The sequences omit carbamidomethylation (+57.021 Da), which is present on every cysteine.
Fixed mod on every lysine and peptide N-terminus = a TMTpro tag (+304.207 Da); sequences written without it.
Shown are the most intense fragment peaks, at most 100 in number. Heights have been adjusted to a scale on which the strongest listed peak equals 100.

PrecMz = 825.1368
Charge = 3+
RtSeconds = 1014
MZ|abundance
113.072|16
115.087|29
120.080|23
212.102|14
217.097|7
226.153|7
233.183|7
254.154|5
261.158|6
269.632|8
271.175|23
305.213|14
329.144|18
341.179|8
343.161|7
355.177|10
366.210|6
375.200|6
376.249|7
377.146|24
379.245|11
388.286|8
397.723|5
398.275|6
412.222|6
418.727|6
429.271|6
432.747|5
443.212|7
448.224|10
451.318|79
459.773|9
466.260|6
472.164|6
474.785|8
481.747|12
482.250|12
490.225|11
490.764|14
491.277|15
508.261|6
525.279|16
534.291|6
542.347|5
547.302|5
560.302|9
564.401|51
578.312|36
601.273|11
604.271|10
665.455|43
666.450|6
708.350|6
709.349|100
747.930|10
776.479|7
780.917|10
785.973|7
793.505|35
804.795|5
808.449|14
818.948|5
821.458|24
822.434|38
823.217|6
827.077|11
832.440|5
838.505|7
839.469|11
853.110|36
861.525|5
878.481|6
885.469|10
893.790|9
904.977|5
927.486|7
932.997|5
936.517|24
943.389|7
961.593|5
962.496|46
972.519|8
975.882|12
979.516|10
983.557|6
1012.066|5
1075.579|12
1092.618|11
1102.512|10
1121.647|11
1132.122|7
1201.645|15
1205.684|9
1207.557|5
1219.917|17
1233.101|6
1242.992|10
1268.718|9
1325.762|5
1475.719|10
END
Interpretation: ADSMIR[Deamidated]LLFNDVQTLK
Reliability: 90%
Modified residues: citrullination on R6
Molecular formula: C98[13C]14H187N23[15N]4O32S
Theoretical neutral mass: 2472.3907 Da
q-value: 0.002
Source protein: Plectin (PLEC, Q15149)
Protein positions: 582-597
Measured neutral mass: 2472.389 Da
Residues the ladder does not order: N10-V12
Peak annotations: 120.080 is imm F; 261.158 is int(LF); 271.175 is int(IR[Deamidated]); 305.213 is whole tag; 329.144 is int(NDV); 343.161 is int(DVQ); 375.200 is int(LFN); 376.249 is b1; 377.146 is int(FND); 451.318 is y1; 481.747 is b6-NH3^2; 482.250 is b6-NH3^2 iso1; 490.225 is int(LFND); 491.277 is b2; 560.302 is b3-H2O; 564.401 is y2; 578.312 is b3; 665.455 is y3; 709.349 is b4; 776.479 is y4-NH3; 793.505 is y4; 822.434 is b5; 832.440 is b12-NH3^2; 904.977 is b13^2; 962.496 is b6-NH3; 979.516 is b6; 983.557 is y14-NH3^2; 1075.579 is b7-NH3; 1121.647 is y7; 1205.684 is b8; 1268.718 is y8

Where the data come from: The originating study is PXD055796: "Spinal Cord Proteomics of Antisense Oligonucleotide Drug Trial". Organism(s): Homo sapiens. The sample: run type: fraction series; material: spinal cord tissue; extract: high-pH reversed-phase peptide fraction; fraction: 28. Proteins were cut into peptides with trypsin. MS2 spectra: HCD, acquired on Orbitrap Astral.